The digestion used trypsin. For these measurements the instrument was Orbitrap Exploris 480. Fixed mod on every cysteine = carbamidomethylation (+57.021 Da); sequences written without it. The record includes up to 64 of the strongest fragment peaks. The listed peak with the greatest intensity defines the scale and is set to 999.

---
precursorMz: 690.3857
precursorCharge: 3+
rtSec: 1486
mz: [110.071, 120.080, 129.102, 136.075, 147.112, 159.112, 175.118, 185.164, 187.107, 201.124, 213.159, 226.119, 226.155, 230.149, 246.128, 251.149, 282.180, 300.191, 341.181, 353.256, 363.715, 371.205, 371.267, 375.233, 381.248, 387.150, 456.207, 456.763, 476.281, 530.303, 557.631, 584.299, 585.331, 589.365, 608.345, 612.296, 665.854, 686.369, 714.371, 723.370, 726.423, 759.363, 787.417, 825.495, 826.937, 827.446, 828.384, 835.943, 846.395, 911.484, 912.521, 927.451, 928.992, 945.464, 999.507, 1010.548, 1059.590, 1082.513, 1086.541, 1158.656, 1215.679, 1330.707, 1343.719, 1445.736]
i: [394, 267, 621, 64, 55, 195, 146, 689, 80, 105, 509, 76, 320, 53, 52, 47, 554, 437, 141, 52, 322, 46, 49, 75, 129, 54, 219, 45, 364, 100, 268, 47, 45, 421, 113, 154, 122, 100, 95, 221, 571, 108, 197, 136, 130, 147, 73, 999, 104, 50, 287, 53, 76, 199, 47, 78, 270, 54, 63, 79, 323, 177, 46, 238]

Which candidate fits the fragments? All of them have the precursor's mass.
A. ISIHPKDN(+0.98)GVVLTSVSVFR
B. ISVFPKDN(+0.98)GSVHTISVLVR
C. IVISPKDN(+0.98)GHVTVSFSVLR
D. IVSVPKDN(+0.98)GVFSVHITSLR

IVSVPKDN(+0.98)GVFSVHITSLR (D). The b and y ion matches total 2 for A, 3 for B, 3 for C and 26 for D.

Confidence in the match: 99%
Marked peaks: y15(2+) (835.943); a2 (185.164); y6 (726.423); b3-H2O (282.180); b2 (213.159); b3 (300.191); y5 (589.365); imm H (110.071); y4 (476.281); y11 (1215.679); y6(2+) (363.715); int. PK (226.155); y8 (912.521); y9 (1059.590); imm F (120.080); y13 (1445.736); y13(2+) (723.370); int. PKDN(+0.98) (456.207); y14(2+) (787.417); int. VS-CO (159.112); y12 (1330.707); int. PKDN(+0.98)GV (612.296); y15-H2O(2+) 13C (827.446); y1 (175.118); int. PKD (341.181); y7 (825.495); y15-H2O(2+) (826.937); b4-H2O (381.248); y12(2+) (665.854); y11(2+) (608.345); int. SL (201.124); y9(2+) (530.303); y13-H2O(2+) (714.371); int. VS (187.107); y10 (1158.656); b10 (1010.548); y17(2+) (928.992); y3 (375.233); int. DN(+0.98)GV (387.150); b9 (911.484); int. HI (251.149); b13 (1343.719); y8(2+) (456.763)